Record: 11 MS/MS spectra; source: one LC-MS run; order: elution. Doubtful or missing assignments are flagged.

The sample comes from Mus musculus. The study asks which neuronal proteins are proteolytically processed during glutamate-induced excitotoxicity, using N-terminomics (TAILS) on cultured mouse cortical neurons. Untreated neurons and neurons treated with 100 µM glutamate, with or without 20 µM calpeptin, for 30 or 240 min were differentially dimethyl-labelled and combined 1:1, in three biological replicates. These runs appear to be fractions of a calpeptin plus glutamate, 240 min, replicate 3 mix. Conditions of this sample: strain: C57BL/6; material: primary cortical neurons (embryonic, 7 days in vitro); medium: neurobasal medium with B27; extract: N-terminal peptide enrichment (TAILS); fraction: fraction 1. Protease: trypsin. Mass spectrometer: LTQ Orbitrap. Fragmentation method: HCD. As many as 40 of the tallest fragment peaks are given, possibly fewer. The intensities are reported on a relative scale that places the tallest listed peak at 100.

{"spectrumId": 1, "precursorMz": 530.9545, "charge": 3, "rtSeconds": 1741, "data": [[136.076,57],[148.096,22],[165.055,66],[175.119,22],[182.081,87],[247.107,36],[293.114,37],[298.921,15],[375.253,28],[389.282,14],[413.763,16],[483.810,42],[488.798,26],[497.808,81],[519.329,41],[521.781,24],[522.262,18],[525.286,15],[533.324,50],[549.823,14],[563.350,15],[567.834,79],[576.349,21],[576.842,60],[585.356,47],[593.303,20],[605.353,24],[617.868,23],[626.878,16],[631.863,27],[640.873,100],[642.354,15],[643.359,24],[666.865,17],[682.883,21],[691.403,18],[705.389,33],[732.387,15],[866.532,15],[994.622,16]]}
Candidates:
* APAVGK[Dimethyl]K[Dimethyl]ASQASQEY | 35%
Measured neutral mass: 1589.842 Da
What each peak is: Y immonium = 136.076, y1 = 182.081, y2-H2O = 293.114, b10-H2O^2 = 488.798, b10^2 = 497.808, parent-NH3^3 = 525.286, b11^2 = 533.324, b12-H2O^2 = 567.834, b12^2 = 576.842, b13-H2O^2 = 631.863, b13^2 = 640.873, b14^2 = 705.389, b9 = 866.532, b10 = 994.622

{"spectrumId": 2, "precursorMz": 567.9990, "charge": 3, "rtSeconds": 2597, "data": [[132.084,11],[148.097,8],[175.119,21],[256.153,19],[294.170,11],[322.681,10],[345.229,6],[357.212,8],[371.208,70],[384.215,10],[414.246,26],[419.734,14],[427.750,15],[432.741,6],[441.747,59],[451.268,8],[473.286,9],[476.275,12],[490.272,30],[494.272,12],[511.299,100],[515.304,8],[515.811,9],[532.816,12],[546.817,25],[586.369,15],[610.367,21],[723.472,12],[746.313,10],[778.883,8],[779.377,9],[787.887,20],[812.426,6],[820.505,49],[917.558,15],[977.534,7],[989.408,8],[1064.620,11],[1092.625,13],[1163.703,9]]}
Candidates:
* MR[Dimethyl]K[Dimethyl]DTPPPLVPPAAR | 85%
Modifications: dimethylation on R2 and dimethylation on K3 | Molecular formula: C77H132N22O19S | From protein: Methylosome protein WDR77 (Wdr77, Q99J09) | Measured neutral mass: 1700.975 Da
What each peak is: y1 = 175.119, y5^2 = 256.153, b4^2 = 294.170, b6-H2O^2 = 384.215, y4 = 414.246, b7-H2O^2 = 432.741, b7^2 = 441.747, b8^2 = 490.272, y5-NH3 = 494.272, y5 = 511.299, b9^2 = 546.817, y6 = 610.367, y8 = 820.505, y9 = 917.558, b9 = 1092.625

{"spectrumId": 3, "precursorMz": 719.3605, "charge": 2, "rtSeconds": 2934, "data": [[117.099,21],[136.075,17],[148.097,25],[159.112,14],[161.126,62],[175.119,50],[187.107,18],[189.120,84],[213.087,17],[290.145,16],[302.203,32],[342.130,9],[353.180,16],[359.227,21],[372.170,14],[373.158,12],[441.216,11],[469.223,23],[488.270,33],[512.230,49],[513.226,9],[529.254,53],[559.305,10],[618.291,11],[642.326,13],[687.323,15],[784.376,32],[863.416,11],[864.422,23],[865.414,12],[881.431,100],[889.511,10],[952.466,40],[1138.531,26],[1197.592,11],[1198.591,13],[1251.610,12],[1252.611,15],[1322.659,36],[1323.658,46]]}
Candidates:
* [Dimethyl]-SALGEAPPGTPPC[Carbamidomethyl]R | 90%
Modifications: dimethylation on the N-terminus and carbamidomethylation on C13 | Molecular formula: C61H100N18O20S | Measured neutral mass: 1436.706 Da
What each peak is: a2 = 159.112, y1 = 175.119, b2 = 187.107, internal PPGT = 353.180, y8^2 = 441.216, y4-NH3 = 512.230, y4 = 529.254, y6 = 687.323, y7 = 784.376, y8-H2O = 863.416, y8 = 881.431, y9 = 952.466, y11 = 1138.531, y12 = 1251.610, y12 iso1 = 1252.611, y13 = 1322.659, y13 iso1 = 1323.658

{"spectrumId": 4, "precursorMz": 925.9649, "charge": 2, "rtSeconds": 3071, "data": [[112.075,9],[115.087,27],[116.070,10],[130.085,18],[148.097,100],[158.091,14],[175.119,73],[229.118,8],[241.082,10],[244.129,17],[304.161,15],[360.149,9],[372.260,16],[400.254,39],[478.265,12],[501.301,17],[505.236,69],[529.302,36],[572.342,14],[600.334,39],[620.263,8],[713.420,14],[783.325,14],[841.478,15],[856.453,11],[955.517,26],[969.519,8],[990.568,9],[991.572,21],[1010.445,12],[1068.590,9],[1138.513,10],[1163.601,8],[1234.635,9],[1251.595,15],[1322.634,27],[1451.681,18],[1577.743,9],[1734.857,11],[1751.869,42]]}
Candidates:
* [Dimethyl]-ASGK[Dimethyl]EALQNIYDQSDR | 90%
Modifications: dimethylation on the N-terminus and dimethylation on K4 | Molecular formula: C78H127N23O29 | From protein: Dihydropyrimidinase-related protein 2 (Dpysl2, A0AAQ4VMY7) | Measured neutral mass: 1849.915 Da
What each peak is: y1-NH3 = 158.091, y1 = 175.119, b3 = 244.129, y3-NH3 = 360.149, a4 = 372.260, b4 = 400.254, b9^2 = 478.265, a5 = 501.301, y4 = 505.236, b5 = 529.302, a6 = 572.342, b6 = 600.334, y5 = 620.263, b7 = 713.420, y6 = 783.325, b8 = 841.478, b9 = 955.517, y8 = 1010.445, y9 = 1138.513, y10 = 1251.595, y11 = 1322.634, y12 = 1451.681, y15 = 1751.869

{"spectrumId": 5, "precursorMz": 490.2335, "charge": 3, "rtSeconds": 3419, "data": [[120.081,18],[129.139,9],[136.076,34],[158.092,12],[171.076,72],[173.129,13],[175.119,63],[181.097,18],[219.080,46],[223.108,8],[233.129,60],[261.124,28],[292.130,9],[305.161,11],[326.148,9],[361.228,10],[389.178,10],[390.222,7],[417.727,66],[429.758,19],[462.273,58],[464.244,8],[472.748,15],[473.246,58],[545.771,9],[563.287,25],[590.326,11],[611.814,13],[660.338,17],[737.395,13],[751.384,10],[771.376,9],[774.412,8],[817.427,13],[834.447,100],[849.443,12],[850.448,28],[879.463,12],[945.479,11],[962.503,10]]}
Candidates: no confident match
Measured neutral mass: 1467.679 Da

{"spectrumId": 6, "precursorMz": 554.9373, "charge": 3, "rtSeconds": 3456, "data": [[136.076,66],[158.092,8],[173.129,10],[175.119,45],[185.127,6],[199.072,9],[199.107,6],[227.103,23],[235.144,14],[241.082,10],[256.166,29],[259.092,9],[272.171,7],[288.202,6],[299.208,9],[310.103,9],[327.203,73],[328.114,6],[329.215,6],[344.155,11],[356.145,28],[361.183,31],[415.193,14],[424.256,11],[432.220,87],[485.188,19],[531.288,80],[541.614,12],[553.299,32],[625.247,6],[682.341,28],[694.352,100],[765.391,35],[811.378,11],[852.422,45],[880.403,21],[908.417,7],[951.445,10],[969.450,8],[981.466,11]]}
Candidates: not identified
Measured neutral mass: 1661.790 Da

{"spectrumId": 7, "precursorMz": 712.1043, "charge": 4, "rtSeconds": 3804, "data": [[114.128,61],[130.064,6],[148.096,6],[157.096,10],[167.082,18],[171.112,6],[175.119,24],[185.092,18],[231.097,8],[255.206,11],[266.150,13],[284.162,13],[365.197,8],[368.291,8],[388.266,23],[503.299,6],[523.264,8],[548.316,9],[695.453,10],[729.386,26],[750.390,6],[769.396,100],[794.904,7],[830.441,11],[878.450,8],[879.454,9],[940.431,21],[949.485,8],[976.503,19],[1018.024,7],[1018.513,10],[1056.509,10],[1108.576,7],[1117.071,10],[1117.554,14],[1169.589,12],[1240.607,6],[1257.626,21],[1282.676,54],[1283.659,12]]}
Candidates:
* EEPSVAPTSTGK[Dimethyl]TFQPGSWTPEDGK[Dimethyl]R | 35%
Measured neutral mass: 2844.388 Da
What each peak is: y1 = 175.119, a2 = 231.097, internal PSV-H2O = 266.150, internal PSV = 284.162, y6^2 = 365.197, y3 = 388.266, y4 = 503.299, y6 = 729.386, b15^2 = 794.904, y7 = 830.441, y18^2 = 1018.024, y20^2 = 1117.071, y11-NH3 = 1240.607, y11 = 1257.626

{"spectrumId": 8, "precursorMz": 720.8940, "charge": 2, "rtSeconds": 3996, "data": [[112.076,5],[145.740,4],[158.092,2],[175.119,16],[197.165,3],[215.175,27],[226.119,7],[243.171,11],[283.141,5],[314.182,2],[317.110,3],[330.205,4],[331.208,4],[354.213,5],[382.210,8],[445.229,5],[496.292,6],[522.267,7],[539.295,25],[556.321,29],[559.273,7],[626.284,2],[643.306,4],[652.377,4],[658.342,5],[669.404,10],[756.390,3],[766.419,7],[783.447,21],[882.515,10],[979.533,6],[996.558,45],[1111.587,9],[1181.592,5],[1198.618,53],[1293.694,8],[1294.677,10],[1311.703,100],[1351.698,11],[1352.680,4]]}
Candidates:
* [Dimethyl]-TLSDNVNLPQGVR | 90%
Modifications: dimethylation on the N-terminus | Molecular formula: C61H105N19O21 | From protein: Serine/threonine-protein kinase DCLK1 (Dclk1, Q9JLM8) | Measured neutral mass: 1439.773 Da
What each peak is: y1-NH3 = 158.092, y1 = 175.119, a2 = 215.175, internal PQ = 226.119, b2 = 243.171, internal PQG = 283.141, y3-NH3 = 314.182, internal SDN = 317.110, b3 = 330.205, y3 = 331.208, internal PQGV = 382.210, b4 = 445.229, y5-NH3 = 539.295, y5 = 556.321, b5 = 559.273, y6-NH3 = 652.377, b6 = 658.342, y6 = 669.404, y7-NH3 = 766.419, y7 = 783.447, y8 = 882.515, y9-NH3 = 979.533, y9 = 996.558, y10 = 1111.587, y11-NH3 = 1181.592, y11 = 1198.618, y12-H2O = 1293.694, y12-NH3 = 1294.677, y12 = 1311.703

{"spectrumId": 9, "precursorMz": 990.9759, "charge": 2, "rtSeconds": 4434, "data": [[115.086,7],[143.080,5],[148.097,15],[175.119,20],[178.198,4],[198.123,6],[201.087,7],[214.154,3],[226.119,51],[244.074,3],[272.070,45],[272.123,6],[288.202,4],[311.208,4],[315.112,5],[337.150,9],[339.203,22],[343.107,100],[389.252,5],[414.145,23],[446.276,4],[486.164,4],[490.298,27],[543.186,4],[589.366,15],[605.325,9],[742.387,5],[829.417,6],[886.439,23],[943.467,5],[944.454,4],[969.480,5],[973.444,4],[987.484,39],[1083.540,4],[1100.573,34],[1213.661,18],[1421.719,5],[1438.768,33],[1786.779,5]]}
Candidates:
* C[Carbamidomethyl]Q[Ammonia-loss]AAEPQIITGSHDTTIR | 75%
Measured neutral mass: 1979.937 Da
What each peak is: internal AA-CO = 115.086, internal AA = 143.080, y1 = 175.119, internal PQ-CO = 198.123, internal AE = 201.087, internal PQ = 226.119, a2 = 244.074, b2 = 272.070, internal AAE = 272.123, y2 = 288.202, a3 = 315.112, internal PQI = 339.203, b3 = 343.107, y3 = 389.252, b4 = 414.145, y4 = 490.298, b5 = 543.186, y5 = 605.325, y6 = 742.387, y7 = 829.417, y8 = 886.439, y9-H2O = 969.480, y9 = 987.484, y10-NH3 = 1083.540, y10 = 1100.573, y11 = 1213.661, y13 = 1438.768

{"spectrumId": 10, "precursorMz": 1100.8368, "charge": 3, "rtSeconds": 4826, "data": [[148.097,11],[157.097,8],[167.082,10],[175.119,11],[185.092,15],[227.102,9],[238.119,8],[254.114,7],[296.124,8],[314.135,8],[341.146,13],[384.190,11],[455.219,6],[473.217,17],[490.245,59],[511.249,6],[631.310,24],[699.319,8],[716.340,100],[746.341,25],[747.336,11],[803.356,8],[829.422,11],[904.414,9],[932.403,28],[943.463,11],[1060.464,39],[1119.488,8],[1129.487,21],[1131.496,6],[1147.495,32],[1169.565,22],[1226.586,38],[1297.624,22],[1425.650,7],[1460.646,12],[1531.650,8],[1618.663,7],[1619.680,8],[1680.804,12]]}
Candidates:
* [Dimethyl]-M[Oxidation]ETAK[Dimethyl]DGEQSPSEASPSAQAGPENIPEPMSR | 40%
Measured neutral mass: 3299.489 Da
What each peak is: internal SP-CO = 157.097, internal SP-H2O = 167.082, y1 = 175.119, internal SP = 185.092, internal PE = 227.102, internal PSE-H2O = 296.124, internal PSE = 314.135, internal PEN = 341.146, internal PSAQ = 384.190, y4-NH3 = 473.217, y4 = 490.245, y6-NH3 = 699.319, y6 = 716.340, y7 = 829.422, y8 = 943.463, b10-H2O = 1131.496, y10 = 1169.565, y11 = 1226.586, y12 = 1297.624, y16 = 1680.804

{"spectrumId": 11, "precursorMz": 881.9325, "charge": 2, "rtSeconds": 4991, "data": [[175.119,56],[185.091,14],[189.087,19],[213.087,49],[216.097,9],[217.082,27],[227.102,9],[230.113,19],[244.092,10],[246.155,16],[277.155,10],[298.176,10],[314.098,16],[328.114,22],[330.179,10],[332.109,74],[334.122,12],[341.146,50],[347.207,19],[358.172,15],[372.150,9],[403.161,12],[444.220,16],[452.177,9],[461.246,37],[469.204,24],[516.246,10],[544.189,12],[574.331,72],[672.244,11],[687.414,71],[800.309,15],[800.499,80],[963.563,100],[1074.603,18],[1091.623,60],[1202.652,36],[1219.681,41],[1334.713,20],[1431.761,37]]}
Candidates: no peptide assigned
Measured neutral mass: 1761.850 Da